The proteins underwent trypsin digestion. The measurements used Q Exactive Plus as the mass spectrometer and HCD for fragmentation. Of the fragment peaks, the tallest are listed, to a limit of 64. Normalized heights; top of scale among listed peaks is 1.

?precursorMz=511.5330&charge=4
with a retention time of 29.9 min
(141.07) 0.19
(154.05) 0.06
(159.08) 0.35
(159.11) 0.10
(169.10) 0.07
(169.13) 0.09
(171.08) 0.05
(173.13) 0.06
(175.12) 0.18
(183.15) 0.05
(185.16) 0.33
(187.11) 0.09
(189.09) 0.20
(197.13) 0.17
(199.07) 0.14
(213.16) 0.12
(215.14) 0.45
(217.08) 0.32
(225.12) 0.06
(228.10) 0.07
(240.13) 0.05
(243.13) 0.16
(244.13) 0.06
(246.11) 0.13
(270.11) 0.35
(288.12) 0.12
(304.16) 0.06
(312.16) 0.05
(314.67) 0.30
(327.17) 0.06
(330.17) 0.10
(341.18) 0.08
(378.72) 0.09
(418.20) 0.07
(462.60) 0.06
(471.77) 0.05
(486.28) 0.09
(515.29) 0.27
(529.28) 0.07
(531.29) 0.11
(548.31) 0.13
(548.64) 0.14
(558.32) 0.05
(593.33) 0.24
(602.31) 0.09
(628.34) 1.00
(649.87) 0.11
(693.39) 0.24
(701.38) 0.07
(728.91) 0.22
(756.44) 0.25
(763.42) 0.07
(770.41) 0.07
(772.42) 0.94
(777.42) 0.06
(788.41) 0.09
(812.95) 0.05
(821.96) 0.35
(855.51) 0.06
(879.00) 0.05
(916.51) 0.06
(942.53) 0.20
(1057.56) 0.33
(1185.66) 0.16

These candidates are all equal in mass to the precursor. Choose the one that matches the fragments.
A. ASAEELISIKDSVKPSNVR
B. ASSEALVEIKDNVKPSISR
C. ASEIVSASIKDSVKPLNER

C
Counting the matched b and y ions gives 2 for A, 5 for B and 26 for C.

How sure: 99%
Peaks accounted for:
mz,ion
141.07,b_2-H2O
159.08,b_2
159.11,int(VS-CO)
169.10,int(VS-H2O)
175.12,y_1
185.16,int(IV-CO)
187.11,int(VS)
189.09,int(SE-CO)
199.07,int(SE-H2O)
213.16,int(IV)
215.14,int(EI-CO)
217.08,int(SE)
225.12,int(EI-H2O)
228.10,int(SAS-H2O)
243.13,int(EI)
244.13,int(KD)
246.11,int(SAS)
270.11,b_3-H2O
288.12,b_3
304.16,y_2
312.16,int(SEI-H2O)
314.67,y_5 2+
330.17,int(SEI)
378.72,y_6 2+
418.20,y_3
462.60,y_12 3+
471.77,y_8 2+
486.28,y_13 3+
515.29,y_14 3+
529.28,y_9 2+
531.29,y_4
548.31,y_15 3+
548.64,y_15 3+ iso1
593.33,y_10 2+
628.34,y_5
649.87,y_11 2+
693.39,y_12 2+
728.91,y_13 2+
756.44,y_6
763.42,y_14-H2O 2+
772.42,y_14 2+
812.95,y_15-H2O 2+
821.96,y_15 2+
855.51,y_7
942.53,y_8
1057.56,y_9
1185.66,y_10